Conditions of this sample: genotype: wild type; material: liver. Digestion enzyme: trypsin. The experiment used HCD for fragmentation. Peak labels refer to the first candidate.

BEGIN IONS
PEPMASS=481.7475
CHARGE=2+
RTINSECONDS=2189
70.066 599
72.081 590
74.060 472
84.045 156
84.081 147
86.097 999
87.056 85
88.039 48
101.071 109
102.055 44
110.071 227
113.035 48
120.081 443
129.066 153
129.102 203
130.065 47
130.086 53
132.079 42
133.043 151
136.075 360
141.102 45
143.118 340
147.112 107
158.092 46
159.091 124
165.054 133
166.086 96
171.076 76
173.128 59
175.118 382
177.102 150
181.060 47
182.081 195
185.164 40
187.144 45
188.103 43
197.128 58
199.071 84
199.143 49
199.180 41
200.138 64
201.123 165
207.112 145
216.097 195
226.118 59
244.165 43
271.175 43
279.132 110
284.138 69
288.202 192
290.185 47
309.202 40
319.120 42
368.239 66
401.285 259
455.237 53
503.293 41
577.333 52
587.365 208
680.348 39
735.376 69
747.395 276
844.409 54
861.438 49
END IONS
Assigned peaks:
  74.060 a1
  86.097 immonium L/I
  87.056 immonium N
  133.043 immonium C(cam)
  158.092 y1-NH3
  159.091 immonium W
  175.118 y1
  188.103 a2
  199.071 b2-NH3
  216.097 b2
  271.175 y2-NH3
  288.202 y2
  401.285 y3
  587.365 y4
  747.395 y5
  844.409 y6-NH3
  861.438 y6
Suggested sequence: TNC(cam)WLIR
Confidence: firm
Modifications: carbamidomethylation on C3 | Elemental formula: C42H67N13O11S | Calculated monoisotopic mass: 961.4804 Da | Precursor mass error: +0.1 ppm | Explained intensity: 38% | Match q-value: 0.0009 | Neutral mass: 961.480 Da